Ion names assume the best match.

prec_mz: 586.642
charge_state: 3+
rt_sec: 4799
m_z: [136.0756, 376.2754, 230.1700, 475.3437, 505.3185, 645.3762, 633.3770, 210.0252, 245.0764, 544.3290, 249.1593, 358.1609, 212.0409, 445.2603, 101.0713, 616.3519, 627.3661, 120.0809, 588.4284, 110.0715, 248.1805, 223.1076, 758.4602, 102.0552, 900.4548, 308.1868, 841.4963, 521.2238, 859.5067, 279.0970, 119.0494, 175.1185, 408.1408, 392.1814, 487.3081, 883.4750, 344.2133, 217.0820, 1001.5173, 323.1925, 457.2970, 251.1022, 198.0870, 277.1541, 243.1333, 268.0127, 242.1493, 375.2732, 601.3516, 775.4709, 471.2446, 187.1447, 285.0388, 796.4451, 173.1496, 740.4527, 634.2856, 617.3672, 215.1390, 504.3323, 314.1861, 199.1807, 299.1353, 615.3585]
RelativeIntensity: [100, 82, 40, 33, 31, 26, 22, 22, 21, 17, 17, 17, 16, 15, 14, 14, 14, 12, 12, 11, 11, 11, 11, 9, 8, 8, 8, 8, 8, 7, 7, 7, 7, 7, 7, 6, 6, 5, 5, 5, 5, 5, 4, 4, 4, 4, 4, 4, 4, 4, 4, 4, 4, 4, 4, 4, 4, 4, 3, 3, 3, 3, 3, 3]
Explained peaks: 101.07: immonium Q; 102.06: immonium E; 136.08: immonium Y; 215.14: int. EL-CO; 217.08: int. DE-CO; 223.11: int. SY-CO; 230.17: cleaved tag; 242.15: int. LQ; 243.13: int. EL; 245.08: int. DE; 249.16: a2+; 251.10: int. SY; 277.15: b2+; 279.10: int. YD; 308.19: y3-H2O++; 358.16: int. DEL; 376.28: y1+; 392.18: b3+; 408.14: int. YDE; 471.24: int. DELL; 487.31: y2-H2O+; 505.32: y2+; 521.22: b4+; 616.35: y3-NH3+; 633.38: y3+; 796.45: y4+; 883.48: y5+
Peptide: LYDELLQSYQEK(+229.16) [firm]
Formula: C77[13C]4H125N16[15N]O26
Theoretical neutral mass: 1756.9086 Da
Bonds covered: 8 of 11
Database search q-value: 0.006
Protein: Clusterin (CLU, P25473)
Position in protein: 336-347
Order taken from the database: L1-Y2, L5-Q7

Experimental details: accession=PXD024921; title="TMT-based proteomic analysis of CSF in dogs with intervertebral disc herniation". Species of origin: Canis lupus familiaris. The study profiles cerebrospinal fluid proteins in dogs with intervertebral disc herniation and in healthy control dogs, to find disease-related proteins and pathways. Nine affected and six healthy dogs were labelled with TMT 10-plex across two multiplexed experiments, each including a pooled internal standard. Metabolomics was done separately. Sample conditions: material: cerebrospinal fluid; multiplexed groups: intervertebral disc herniation and healthy control, with pooled internal standard. Protease: trypsin. Measurements were performed with Q Exactive Plus as the instrument.